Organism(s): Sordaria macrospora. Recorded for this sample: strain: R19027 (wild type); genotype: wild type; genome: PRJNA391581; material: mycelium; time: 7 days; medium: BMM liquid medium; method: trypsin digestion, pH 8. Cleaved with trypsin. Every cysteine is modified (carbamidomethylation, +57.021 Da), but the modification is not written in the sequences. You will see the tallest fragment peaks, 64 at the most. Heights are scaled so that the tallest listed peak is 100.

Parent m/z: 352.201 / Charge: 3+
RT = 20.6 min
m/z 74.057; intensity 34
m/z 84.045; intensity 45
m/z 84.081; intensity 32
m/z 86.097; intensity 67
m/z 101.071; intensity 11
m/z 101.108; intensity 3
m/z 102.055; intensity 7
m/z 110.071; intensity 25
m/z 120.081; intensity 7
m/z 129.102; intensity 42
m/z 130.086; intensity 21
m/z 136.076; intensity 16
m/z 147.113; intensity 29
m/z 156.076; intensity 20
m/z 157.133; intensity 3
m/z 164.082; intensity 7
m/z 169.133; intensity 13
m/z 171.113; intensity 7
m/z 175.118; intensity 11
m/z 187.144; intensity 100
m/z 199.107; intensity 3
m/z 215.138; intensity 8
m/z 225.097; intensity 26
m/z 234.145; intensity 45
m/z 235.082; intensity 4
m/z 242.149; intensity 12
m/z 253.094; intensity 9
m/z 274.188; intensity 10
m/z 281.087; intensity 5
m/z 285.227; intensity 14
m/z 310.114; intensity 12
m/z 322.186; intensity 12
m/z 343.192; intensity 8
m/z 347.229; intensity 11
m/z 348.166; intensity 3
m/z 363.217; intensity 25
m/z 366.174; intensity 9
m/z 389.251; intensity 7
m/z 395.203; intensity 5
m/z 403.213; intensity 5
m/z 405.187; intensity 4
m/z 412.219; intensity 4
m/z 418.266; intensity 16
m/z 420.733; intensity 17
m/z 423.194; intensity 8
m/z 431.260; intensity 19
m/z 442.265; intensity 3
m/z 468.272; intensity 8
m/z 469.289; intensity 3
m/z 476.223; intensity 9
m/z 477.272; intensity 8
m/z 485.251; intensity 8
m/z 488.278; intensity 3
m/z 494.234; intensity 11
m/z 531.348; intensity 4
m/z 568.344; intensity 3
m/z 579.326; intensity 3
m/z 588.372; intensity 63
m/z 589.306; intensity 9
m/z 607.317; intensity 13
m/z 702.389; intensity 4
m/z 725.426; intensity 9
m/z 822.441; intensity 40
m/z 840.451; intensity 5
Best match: TLN(deam)HGIALSK (confidence 99%)
Modified residues: deamidation on N3
Bonds covered: 9 of 9
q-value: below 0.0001
Source protein: Pyrroloquinoline quinone-dependent pyranose dehydrogenase beta-propeller domain-containing protein (SMACR_09305, A0A8S8ZWW0)
Neutral mass: 1053.581 Da
Matched peaks: 147.113 y1 +K, 234.145 y2 +S, 347.229 y3 +L, 418.266 y4 +A, 531.348 y5 +I, 588.372 y6 +G, 725.426 y7 +H, 363.217 y7++, 840.451 y8 +N(deam), 420.733 y8++, 477.272 y9++ +L, 215.138 b2 +TL, 129.102 y1-H2O, 130.086 y1-NH3, 822.441 y8-H2O, 412.219 y8-NH3++, 468.272 y9-H2O++, 187.144 a2, 171.113 internal GI, 225.097 internal N(deam)H-CO, 242.149 internal GIA, 253.094 internal N(deam)H, 310.114 internal N(deam)HG, 366.174 internal LN(deam)H, 423.194 internal LN(deam)HG, 84.081 immonium K-NH3, 86.097 immonium L/I, 101.108 immonium K, 110.071 immonium H